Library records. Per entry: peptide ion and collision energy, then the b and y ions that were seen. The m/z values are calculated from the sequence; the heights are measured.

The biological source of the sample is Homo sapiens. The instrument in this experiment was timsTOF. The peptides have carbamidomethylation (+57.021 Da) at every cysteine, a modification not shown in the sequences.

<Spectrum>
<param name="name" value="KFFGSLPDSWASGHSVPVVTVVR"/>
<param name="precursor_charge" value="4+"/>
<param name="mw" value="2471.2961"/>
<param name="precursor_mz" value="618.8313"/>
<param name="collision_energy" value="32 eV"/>
<mz>573.372 474.303 769.493 1000.007 672.440 567.293 896.971 852.412 790.931 680.377 654.375 759.362 546.830 618.857 274.187 802.878 955.594 979.488 385.250 747.415 478.300 892.456 868.561 373.256 848.444 1092.652 1165.568 950.473 575.341</mz>
<y>1.000 0.805 0.519 0.478 0.465 0.438 0.421 0.394 0.387 0.380 0.374 0.337 0.310 0.303 0.290 0.290 0.283 0.283 0.256 0.252 0.242 0.239 0.192 0.155 0.155 0.155 0.141 0.094 0.091</y>
<annotation>"y5" "y4" "y7" "b19^2" "y6" "b5" "y17^2" "b16^2" "y15^2" "b6" "y13^2" "b14^2" "y10^2" "y12^2" "y2" "b15^2" "y9" "b9" "y7^2" "y14^2" "y9^2" "b8" "y8" "y3" "y16^2" "y10" "b10" "b18^2" "y11^2"</annotation>
</Spectrum>

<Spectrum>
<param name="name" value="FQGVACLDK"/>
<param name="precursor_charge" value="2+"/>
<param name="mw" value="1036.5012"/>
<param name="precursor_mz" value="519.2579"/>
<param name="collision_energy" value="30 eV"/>
<mz>762.381 606.292 535.254 262.140 375.224 890.440 276.134 891.403 663.292 333.156 705.360 776.376</mz>
<y>1.000 0.257 0.175 0.082 0.066 0.055 0.054 0.035 0.027 0.022 0.022 0.019</y>
<annotation>"y7" "y5" "y4" "y2" "y3" "y8" "b2" "b8" "b6" "b3" "y6" "b7"</annotation>
</Spectrum>

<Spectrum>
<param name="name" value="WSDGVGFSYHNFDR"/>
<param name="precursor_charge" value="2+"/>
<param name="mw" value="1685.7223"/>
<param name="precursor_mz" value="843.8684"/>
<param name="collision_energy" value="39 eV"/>
<mz>551.257 545.235 446.167 836.357 938.411 437.214 1512.618 274.119 389.146 1250.522 1085.480 688.316 1136.480 1142.501 602.257 1241.570 1298.591 749.325 1413.618 851.379 1397.591</mz>
<y>1.000 0.962 0.952 0.895 0.838 0.800 0.733 0.714 0.686 0.667 0.562 0.524 0.505 0.495 0.476 0.476 0.476 0.381 0.371 0.333 0.257</y>
<annotation>"y4" "b5" "b4" "b8" "y7" "y3" "b13" "b2" "b3" "b11" "y8" "y5" "b10" "y9" "b6" "y10" "y11" "b7" "y12" "y6" "b12"</annotation>
</Spectrum>

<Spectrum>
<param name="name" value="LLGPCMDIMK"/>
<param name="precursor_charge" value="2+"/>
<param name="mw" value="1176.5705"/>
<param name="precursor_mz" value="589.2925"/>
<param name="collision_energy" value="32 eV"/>
<mz>951.410 506.264 391.237 894.388 637.305 227.175 278.153 284.197 787.348 1064.494 797.335 900.432</mz>
<y>1.000 0.471 0.422 0.416 0.338 0.331 0.325 0.295 0.195 0.182 0.149 0.136</y>
<annotation>"y8" "y4" "y3" "y7" "y5" "b2" "y2" "b3" "b7" "y9" "y6" "b8"</annotation>
</Spectrum>

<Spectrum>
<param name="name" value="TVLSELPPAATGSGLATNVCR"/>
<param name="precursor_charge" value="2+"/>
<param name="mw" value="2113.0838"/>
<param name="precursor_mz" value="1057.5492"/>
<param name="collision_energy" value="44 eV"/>
<mz>314.207 1224.647 335.150 720.346 649.309 530.282 908.509 1471.732 643.366 1206.590 1135.552 979.546</mz>
<y>1.000 0.700 0.667 0.660 0.533 0.487 0.440 0.413 0.400 0.273 0.233 0.220</y>
<annotation>"b3" "b13" "y2" "y6" "y5" "b5" "b9" "y15" "b6" "y12" "y11" "b10"</annotation>
</Spectrum>

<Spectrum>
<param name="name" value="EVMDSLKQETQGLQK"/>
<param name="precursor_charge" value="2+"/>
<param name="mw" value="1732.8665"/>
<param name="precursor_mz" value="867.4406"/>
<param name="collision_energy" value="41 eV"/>
<mz>229.118 475.186 674.383 573.336 1259.695 1059.579 803.397 360.159 931.455 388.255 1289.604 1060.498 562.218 675.302 931.484 1346.626 445.277 1459.710 1161.546 803.426</mz>
<y>1.000 0.861 0.769 0.741 0.685 0.676 0.648 0.639 0.602 0.583 0.519 0.509 0.481 0.472 0.444 0.444 0.435 0.407 0.389 0.361</y>
<annotation>"b2" "b4" "y6" "y5" "y11" "y9" "b7" "b3" "b8" "y3" "b11" "b9" "b5" "b6" "y8" "b12" "y4" "b13" "b10" "y7"</annotation>
</Spectrum>

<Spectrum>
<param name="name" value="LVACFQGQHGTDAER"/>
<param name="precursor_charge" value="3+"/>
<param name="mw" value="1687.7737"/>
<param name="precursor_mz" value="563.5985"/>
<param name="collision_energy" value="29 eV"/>
<mz>738.818 393.180 623.284 970.434 648.295 485.720 703.299 549.761 657.798 375.199 788.352 1245.561 304.162 549.750 490.226 1098.492 444.228 591.273 913.412 591.296 785.354 1098.515 904.435</mz>
<y>1.000 0.886 0.751 0.652 0.582 0.572 0.512 0.468 0.458 0.438 0.423 0.408 0.383 0.363 0.313 0.289 0.264 0.219 0.219 0.209 0.199 0.194 0.164</y>
<annotation>"y13^2" "y7^2" "y11^2" "y9" "y6" "y9^2" "y12^2" "b10^2" "b12^2" "y3" "y14^2" "y11" "y2" "y10^2" "y4" "y10" "b4" "y5" "y8" "b5" "y7" "b10" "b8"</annotation>
</Spectrum>

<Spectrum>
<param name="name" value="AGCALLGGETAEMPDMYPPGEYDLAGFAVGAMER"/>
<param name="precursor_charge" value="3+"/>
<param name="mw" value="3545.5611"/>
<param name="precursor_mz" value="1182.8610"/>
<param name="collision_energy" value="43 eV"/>
<mz>1359.598 304.162 563.261 937.456 1209.034 643.323 930.435 841.896 890.422 971.954 1130.515 506.239 586.302 473.218 1236.604 1143.514 662.329 1008.493 1261.555 435.202 733.366 700.345 829.387 700.337 1121.577 880.435 1585.732 1399.667 1682.784</mz>
<y>1.000 0.937 0.909 0.895 0.776 0.748 0.720 0.706 0.665 0.650 0.644 0.629 0.573 0.518 0.490 0.461 0.441 0.441 0.420 0.406 0.385 0.378 0.378 0.364 0.364 0.350 0.336 0.308 0.245</y>
<annotation>"y25^2" "y2" "y5" "y9" "y22^2" "b7" "b10" "y16^2" "y17^2" "y18^2" "b12" "y4" "b6" "b5" "y12" "y21^2" "y6" "y10" "b13" "y3" "y7" "b8" "b9" "y13^2" "y11" "y8" "y15" "y13" "y16"</annotation>
</Spectrum>